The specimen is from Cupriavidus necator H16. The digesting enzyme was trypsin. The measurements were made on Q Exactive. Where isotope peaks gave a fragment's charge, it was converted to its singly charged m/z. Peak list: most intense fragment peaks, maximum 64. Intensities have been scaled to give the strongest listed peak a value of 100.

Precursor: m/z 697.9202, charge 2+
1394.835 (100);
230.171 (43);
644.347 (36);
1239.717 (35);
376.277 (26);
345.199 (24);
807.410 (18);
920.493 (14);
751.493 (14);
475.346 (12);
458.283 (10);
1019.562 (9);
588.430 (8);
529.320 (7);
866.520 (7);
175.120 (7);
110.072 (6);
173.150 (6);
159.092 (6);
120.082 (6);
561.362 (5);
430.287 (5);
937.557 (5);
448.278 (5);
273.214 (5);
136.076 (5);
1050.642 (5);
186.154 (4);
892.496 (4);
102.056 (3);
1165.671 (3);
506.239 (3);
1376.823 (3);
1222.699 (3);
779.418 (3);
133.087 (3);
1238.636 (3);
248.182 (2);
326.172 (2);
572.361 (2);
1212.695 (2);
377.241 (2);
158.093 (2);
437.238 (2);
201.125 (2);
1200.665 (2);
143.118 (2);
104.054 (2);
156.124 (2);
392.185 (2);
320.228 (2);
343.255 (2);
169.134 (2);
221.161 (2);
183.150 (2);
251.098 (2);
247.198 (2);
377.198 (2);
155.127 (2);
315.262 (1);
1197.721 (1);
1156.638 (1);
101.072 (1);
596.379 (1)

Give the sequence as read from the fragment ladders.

Precursor m/z 697.9202 at 2+ works out to 1393.826 Da neutral mass.

y ions, from the C-terminus, starting at water plus a proton (19.018):
y1 376.277: +357.259 = K(+229.16)
y2 475.346: +99.069 = V
y3 588.430: +113.084 = L/I
y4 751.493: +163.063 = Y
y5 866.520: +115.027 = D
y6 937.557: +71.037 = A
y7 1050.642: +113.085 = L/I
End of the y ladder to MH+: 344.19 = D with the terminal +229.16

With a proton (1.007) as the starting point, the b ladder from the N-terminus reads:
b1 345.199: +344.192 = D with the terminal +229.16
b2 458.283: +113.084 = L/I
b3 529.320: +71.037 = A
b4 644.347: +115.027 = D
b5 807.410: +163.063 = Y
b6 920.493: +113.083 = L/I
b7 1019.562: +99.069 = V
From: last b ion; to: whole peptide (MH+ - H2O); difference: 357.26 = K(+229.16)

The matching peptide is (+229.16)-DLADYLVK(+229.16); 1393.822 Da is its calculated mass. The ladders do not distinguish L from I.

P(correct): 99%
Ions assigned: 376.277 [y(1)], 475.346 [y(2)], 588.430 [y(3)], 751.493 [y(4)], 866.520 [y(5)], 937.557 [y(6)], 1050.642 [y(7)], 345.199 [b(1)], 458.283 [b(2)], 529.320 [b(3)], 644.347 [b(4)], 807.410 [b(5)], 920.493 [b(6)], 1019.562 [b(7)], 430.287 [a(2)], 779.418 [a(5)], 892.496 [a(6)], 1394.835 [parent], 392.185 [internal DYL], 136.076 [Imm-Y], 230.171 [tag ion]